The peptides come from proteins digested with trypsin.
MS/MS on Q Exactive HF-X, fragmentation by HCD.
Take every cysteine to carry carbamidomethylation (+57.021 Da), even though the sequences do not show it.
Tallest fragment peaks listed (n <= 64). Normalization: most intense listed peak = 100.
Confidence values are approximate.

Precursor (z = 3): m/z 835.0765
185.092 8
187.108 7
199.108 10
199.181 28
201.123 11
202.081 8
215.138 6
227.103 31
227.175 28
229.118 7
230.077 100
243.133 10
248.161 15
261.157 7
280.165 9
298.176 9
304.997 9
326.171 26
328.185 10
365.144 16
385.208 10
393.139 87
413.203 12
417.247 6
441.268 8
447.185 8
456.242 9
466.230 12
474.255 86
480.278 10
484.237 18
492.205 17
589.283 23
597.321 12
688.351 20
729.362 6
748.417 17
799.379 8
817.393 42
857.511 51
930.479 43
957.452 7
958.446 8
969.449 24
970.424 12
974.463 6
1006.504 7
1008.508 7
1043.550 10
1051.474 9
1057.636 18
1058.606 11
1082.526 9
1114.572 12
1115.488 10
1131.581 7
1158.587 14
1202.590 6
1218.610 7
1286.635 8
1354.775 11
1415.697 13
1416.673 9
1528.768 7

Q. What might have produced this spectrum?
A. DNYVPEVSAIEQDIIEVDPETK [99%]

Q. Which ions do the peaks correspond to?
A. 187.108 (internal VS) | 199.108 (internal PE-CO) | 199.181 (internal II-CO) | 202.081 (a2+) | 215.138 (internal IE-CO) | 227.103 (internal PE) | 227.175 (internal II) | 229.118 (y4-NH3++) | 230.077 (b2+) | 243.133 (internal IE) | 248.161 (y2+) | 326.171 (internal VPE) | 365.144 (a3+) | 393.139 (b3+) | 413.203 (internal PEVS) | 456.242 (y4-H2O+) | 474.255 (y4+) | 484.237 (internal PEVSA) | 492.205 (b4+) | 589.283 (y5+) | 597.321 (internal PEVSAI) | 688.351 (y6+) | 799.379 (y7-H2O+) | 817.393 (y7+) | 930.479 (y8+) | 1006.504 (y18++) | 1043.550 (y9+) | 1158.587 (y10+) | 1286.635 (y11+) | 1415.697 (y12+) | 1528.768 (y13+)